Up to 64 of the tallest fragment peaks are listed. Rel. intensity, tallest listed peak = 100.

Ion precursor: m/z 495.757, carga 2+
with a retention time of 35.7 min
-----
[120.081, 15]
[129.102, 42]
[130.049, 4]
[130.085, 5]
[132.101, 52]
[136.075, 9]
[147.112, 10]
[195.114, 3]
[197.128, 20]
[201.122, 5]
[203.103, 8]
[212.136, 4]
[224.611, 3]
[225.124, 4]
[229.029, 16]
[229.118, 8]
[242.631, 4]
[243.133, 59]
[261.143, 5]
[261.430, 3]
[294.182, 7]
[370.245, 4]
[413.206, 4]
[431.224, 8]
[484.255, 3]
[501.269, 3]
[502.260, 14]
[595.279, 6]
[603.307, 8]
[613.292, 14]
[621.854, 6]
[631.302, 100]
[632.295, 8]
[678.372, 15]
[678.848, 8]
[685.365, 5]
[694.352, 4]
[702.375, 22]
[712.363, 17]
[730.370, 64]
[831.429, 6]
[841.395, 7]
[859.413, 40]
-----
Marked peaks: 132.101 (y(1)), 261.143 (y(2)), 431.224 (b(5)), 502.260 (b(6)), 631.302 (b(7)), 730.370 (b(8)), 859.413 (b(9)), 243.133 (y(2)-H2O), 484.255 (b(6)-H2O), 242.631 (b(6)-H2O++), 613.292 (b(7)-H2O), 712.363 (b(8)-H2O), 841.395 (b(9)-H2O), 603.307 (a(7)), 702.375 (a(8)), 201.122 (int. EV-CO), 229.118 (int. EV)
Putative peptide: KGSGTAEVEL
Match probability: 0.99
Formula: C41H71N11O17; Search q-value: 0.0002; Protein match: Pyruvate kinase PKM (PKM, P14618); Protein positions: 125-134; Protein's organism: Homo sapiens; Neutral mass: 989.499 Da

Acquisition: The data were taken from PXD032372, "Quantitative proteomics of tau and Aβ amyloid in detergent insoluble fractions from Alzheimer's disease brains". Species sampled: Homo sapiens. Sample conditions: material: frontal cortex; clinical group: Alzheimer's disease. Protease used: Lys-N. Peptides were fragmented with HCD and the spectra were recorded on Orbitrap Eclipse.